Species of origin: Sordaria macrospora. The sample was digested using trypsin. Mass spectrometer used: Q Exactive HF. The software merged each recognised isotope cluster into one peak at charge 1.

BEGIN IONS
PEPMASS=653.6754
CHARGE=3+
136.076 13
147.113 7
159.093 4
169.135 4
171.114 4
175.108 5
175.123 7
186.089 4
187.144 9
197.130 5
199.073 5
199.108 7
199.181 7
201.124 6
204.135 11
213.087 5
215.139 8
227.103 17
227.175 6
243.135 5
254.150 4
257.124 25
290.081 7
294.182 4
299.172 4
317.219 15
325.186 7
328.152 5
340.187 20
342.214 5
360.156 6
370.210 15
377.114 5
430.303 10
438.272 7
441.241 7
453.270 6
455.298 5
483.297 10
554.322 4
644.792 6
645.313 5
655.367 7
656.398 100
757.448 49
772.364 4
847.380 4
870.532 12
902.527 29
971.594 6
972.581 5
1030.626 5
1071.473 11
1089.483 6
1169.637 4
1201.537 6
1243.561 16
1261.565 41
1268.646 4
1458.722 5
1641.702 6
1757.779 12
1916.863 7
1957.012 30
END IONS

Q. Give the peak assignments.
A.
147.11,y1
171.11,int(LG)
186.09,int(GQ)
187.14,int(TL-CO)
197.13,int(TL-H2O)
199.11,int(TP)
199.18,int(LL-CO)
204.14,y2
215.14,int(TL)
227.10,int(PE)
227.18,int(LL)
243.14,int(EI)
257.12,b3
290.08,int(C[+57.0215]E)
299.17,int(GQL)
317.22,y3
328.15,int(TPE)
340.19,int(PEI)
342.21,a4
370.21,b4
377.11,int(C[+57.0215]ES)
430.30,y4
453.27,int(PEIL)
455.30,a5
483.30,b5
656.40,y6
757.45,y7
772.36,b7
870.53,y8
1071.47,b10-H2O
1089.48,b10
1169.64,y11-H2O
1458.72,y13-H2O

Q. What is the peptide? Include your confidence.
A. AGQLLC[+57.0215]ESETLTPEILGK (near certain)

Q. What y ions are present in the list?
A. y1, y2, y3, y4, y6, y7 and y8.

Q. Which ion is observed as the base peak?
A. At m/z 656.398 the ion is y6, which denotes the last 6 residues (PEILGK), charge 1+.

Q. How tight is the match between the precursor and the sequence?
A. We calculate m/z 653.6750, so the error is +0.7 ppm.